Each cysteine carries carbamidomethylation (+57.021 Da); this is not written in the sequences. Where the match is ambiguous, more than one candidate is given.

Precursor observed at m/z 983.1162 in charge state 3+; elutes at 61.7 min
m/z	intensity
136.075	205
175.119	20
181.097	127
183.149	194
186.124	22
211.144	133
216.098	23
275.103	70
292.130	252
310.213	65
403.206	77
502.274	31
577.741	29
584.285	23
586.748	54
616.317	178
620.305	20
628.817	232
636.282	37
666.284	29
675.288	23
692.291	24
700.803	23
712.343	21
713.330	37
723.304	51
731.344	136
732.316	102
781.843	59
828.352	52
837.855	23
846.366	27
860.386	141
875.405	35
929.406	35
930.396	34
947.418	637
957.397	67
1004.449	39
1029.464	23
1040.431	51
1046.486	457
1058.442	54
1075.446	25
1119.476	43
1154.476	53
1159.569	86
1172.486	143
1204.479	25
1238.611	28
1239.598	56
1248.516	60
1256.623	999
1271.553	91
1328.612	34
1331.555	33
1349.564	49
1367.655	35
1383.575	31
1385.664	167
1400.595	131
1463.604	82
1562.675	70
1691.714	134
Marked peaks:
m/z 175.119: y1
m/z 403.206: y3
m/z 502.274: y4
m/z 616.317: y5
m/z 731.344: y6
m/z 860.386: y7
m/z 947.418: y8
m/z 1046.486: y9
m/z 1159.569: y10
m/z 1256.623: y11
m/z 628.817: y11++
m/z 1385.664: y12
m/z 1328.612: y23++
m/z 292.130: b2
m/z 712.343: b6
m/z 875.405: b7
m/z 1004.449: b8
m/z 1119.476: b9
m/z 1248.516: b10
m/z 1349.564: b11
m/z 675.288: b11++
m/z 1463.604: b12
m/z 1562.675: b13
m/z 781.843: b13++
m/z 1691.714: b14
m/z 846.366: b14++
m/z 713.330: y6-H2O
m/z 929.406: y8-H2O
m/z 930.396: y8-NH3
m/z 1029.464: y9-NH3
m/z 1238.611: y11-H2O
m/z 1239.598: y11-NH3
m/z 620.305: y11-NH3++
m/z 1367.655: y12-H2O
m/z 275.103: b2-NH3
m/z 1331.555: b11-H2O
m/z 666.284: b11-H2O++
m/z 723.304: b12-H2O++
m/z 837.855: b14-NH3++
m/z 183.149: internal PI-CO
m/z 211.144: internal PI
m/z 216.098: internal TN
m/z 310.213: internal PIV
m/z 584.285: internal PVSHY
m/z 136.075: immonium Y
Rank 1: YQPVSHYEDETNVEPIVSEDNVNNR
Probability: 99%
Other possibilities: none found
Elemental formula: C125H187N35O48; Precursor error: -0.0 ppm; Intensity explained: 82%; From protein: Rho termination factor-like N-terminal domain-containing protein (KIW84_061499, A0A9D5A4I8); Location: 253-277; Neutral mass: 2946.327 Da; Order not fixed by the main ion series: Y1-Q2, P3-H6

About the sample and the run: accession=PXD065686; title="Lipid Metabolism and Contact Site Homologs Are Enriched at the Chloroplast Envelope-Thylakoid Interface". This one is from Lathyrus oleraceus. Recorded for this sample: material: chloroplast membrane fraction; extract: sucrose gradient membrane fraction, in-gel tryptic digest. Digestion was done with trypsin. MS used: Orbitrap Eclipse.